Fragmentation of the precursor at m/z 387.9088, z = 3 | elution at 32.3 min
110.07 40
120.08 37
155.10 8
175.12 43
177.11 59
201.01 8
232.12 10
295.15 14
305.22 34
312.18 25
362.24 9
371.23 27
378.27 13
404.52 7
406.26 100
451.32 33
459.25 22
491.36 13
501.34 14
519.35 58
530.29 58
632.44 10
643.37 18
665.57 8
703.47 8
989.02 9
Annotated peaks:
imm H: 110.07
imm F: 120.08
y1: 175.12
y2-NH3: 295.15
tag ion: 305.22
y2: 312.18
a1: 378.27
b1: 406.26
y3: 459.25
a2: 491.36
b2-H2O: 501.34
b2: 519.35
y4: 530.29
b3: 632.44
y5: 643.37
b4: 703.47
Peptide matches:
  (tmtpro)-TILAFHR - almost certain, 99%
Modified residues: a TMTpro tag on the N-terminus
Chemical formula: C48[13C]7H89N13[15N]2O12
Mass error: +4.7 ppm
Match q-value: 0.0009
Source protein: Conserved oligomeric Golgi complex subunit 8 (Cog8, Q9JJA2)
Neutral mass: 1160.705 Da
Order not fixed by the main ion series: none

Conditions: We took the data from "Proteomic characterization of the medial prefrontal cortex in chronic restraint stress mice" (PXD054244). Origin (species): Mus musculus. Experimental condition: material: medial prefrontal cortex. The protein sample was treated with trypsin for digestion. Recorded on Orbitrap Fusion Lumos.